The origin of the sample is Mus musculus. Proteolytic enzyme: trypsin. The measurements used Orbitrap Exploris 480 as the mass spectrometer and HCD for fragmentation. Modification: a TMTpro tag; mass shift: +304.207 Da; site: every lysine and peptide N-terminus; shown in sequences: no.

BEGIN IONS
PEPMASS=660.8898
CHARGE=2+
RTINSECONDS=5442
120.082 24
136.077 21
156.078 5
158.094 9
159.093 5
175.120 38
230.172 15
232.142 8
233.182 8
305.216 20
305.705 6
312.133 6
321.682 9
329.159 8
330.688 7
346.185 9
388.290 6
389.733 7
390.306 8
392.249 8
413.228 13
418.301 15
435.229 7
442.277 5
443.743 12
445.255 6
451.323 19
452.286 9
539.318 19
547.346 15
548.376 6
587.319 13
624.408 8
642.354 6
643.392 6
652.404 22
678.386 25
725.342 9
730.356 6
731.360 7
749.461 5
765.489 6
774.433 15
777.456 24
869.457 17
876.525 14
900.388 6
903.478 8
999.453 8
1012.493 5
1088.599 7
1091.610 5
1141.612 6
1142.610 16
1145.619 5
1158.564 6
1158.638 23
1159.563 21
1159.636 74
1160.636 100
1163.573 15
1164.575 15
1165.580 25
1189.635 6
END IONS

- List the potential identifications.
  LEMVVVNGR
Assignment confidence: almost certain

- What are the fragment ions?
  y1+ = 175.12; y2+ = 232.14; y3+ = 346.19; y4+ = 445.26; y6+ = 643.39; y7+ = 774.43; y8+ = 903.48; b1+ = 418.30; b2+ = 547.35; b3+ = 678.39; b4+ = 777.46; b5+ = 876.53; y1-NH3+ = 158.09; y3-NH3+ = 329.16; a1+ = 390.31; a4+ = 749.46; tag ion = 305.22

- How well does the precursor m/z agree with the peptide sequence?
  The theoretical value, m/z 660.8851, yields a relative error of +7.1 ppm.

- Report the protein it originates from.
  Neurofascin (Nfasc, A0A087WPX3), residues 906 to 914.